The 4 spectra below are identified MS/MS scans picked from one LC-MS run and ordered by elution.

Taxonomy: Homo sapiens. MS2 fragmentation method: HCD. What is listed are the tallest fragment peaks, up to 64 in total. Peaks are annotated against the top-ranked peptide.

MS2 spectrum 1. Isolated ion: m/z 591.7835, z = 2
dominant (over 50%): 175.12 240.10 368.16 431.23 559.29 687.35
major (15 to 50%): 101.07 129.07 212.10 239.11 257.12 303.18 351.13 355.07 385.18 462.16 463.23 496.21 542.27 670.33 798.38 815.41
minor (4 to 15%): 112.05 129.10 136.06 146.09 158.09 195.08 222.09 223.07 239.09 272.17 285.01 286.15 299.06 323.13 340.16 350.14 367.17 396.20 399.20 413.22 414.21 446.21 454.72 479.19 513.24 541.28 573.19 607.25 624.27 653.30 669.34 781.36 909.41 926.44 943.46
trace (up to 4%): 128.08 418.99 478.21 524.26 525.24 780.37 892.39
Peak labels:
- y1, 175.12
- y2, 303.18
- y3, 431.23
- y4, 559.29
- y5, 687.35
- y6, 815.41
- y7, 943.46
- b2, 240.10
- b3, 368.16
- b4, 496.21
- b5, 624.27
- y1-NH3, 158.09
- y2-NH3, 286.15
- y3-H2O, 413.22
- y3-NH3, 414.21
- y4-H2O, 541.28
- y4-NH3, 542.27
- y5-NH3, 670.33
- y6-NH3, 798.38
- y7-NH3, 926.44
- b2-H2O, 222.09
- b2-NH3, 223.07
- b3-H2O, 350.14
- b3-NH3, 351.13
- b4-H2O, 478.21
- b4-NH3, 479.19
- b5-NH3, 607.25
- a2, 212.10
- a3, 340.16
- int QQ, 257.12
- int QQQ, 385.18
- int QQQQ, 513.24
- Q immonium, 101.07
Rank 1: (-17.03)-QQQQQQQQR
Certainty: 99%
Next best: none found

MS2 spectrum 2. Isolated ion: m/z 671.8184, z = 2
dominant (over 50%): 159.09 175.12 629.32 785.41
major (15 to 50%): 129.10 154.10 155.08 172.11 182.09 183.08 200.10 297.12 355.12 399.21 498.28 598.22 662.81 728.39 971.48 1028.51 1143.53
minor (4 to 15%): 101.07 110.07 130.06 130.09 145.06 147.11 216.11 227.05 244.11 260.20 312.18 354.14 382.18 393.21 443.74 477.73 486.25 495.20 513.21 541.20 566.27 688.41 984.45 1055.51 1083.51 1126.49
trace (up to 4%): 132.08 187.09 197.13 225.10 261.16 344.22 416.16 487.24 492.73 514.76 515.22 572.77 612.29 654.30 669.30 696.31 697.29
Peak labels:
- y1, 175.12
- y2, 312.18
- y3, 399.21
- y4, 498.28
- y5, 629.32
- y6, 728.39
- y7, 785.41
- y7²⁺, 393.21
- y8, 971.48
- y8²⁺, 486.25
- y9, 1028.51
- y9²⁺, 514.76
- y10, 1143.53
- b2, 200.10
- y3-NH3, 382.18
- y5-NH3, 612.29
- y8-NH3²⁺, 477.73
- b2-H2O, 182.09
- b2-NH3, 183.08
- b3-H2O, 297.12
- b4-H2O, 354.14
- b4-NH3, 355.12
- b5-NH3, 541.20
- b6-NH3, 598.22
- b7-H2O, 696.31
- b7-NH3, 697.29
- a1, 101.07
- a2, 172.11
- p-H2O²⁺, 662.81
- int GW-CO, 216.11
- int SH, 225.10
- int GW, 244.11
- int N(+0.98)GWG, 416.16
- H immonium, 110.07
- W immonium, 159.09
Rank 1: QAN(+0.98)GWGVMVSHR
Certainty: 99%
Next best: none found

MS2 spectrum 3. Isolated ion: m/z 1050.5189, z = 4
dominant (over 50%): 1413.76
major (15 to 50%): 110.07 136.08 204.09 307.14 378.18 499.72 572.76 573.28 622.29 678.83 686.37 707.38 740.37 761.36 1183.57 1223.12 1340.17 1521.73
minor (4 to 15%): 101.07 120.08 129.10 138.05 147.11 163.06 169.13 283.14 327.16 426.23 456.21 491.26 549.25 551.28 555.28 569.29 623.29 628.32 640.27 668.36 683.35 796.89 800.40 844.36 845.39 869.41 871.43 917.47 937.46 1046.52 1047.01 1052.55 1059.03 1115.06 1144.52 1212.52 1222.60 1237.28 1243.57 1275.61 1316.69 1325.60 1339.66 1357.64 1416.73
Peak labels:
- y1, 147.11
- y2, 307.14
- y3, 378.18
- y4, 491.26
- y5, 628.32
- y7, 800.40
- y8, 937.46
- y9²⁺, 549.25
- y10, 1212.52
- y11, 1325.60
- y13, 1521.73
- y13²⁺, 761.36
- y14²⁺, 796.89
- y22²⁺, 1183.57
- b6, 640.27
- b8, 844.36
- b12, 1243.57
- b17²⁺, 917.47
- b21²⁺, 1115.06
- b26²⁺, 1339.66
- y1-H2O, 129.10
- y15-H2O²⁺, 869.41
- int PGQ, 283.14
- Q immonium, 101.07
- H immonium, 110.07
- F immonium, 120.08
- Y immonium, 136.08
- b26²⁺ isotope, 1340.17
Rank 1: (+43.01)-PPMEAAGFTAQVIILNHPGQISAGYAPVLDC(+57.02)HTAHIAC(+57.02)K
Certainty: 90%
Next best: none found

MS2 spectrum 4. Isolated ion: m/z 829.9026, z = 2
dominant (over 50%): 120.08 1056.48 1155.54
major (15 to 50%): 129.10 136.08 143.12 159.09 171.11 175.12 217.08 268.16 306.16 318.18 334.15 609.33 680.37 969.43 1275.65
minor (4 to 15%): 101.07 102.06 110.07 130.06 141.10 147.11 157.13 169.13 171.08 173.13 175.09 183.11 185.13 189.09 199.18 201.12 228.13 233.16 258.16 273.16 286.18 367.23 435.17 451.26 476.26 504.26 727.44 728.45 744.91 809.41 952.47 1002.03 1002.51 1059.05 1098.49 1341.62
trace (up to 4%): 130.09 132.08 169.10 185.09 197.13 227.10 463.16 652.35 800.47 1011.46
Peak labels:
- y1, 175.12
- y3, 451.26
- y5, 609.33
- y6, 680.37
- y7, 809.41
- y9, 1056.48
- y10, 1155.54
- y11, 1341.62
- b2, 171.11
- b3, 318.18
- b4, 504.26
- a2, 143.12
- a4, 476.26
- int FW-CO, 306.16
- int FW, 334.15
- E immonium, 102.06
- F immonium, 120.08
- Y immonium, 136.08
- W immonium, 159.09
Rank 1: GIFWVSC(+57.02)EAGTYIR
Certainty: 99%
Next best: none found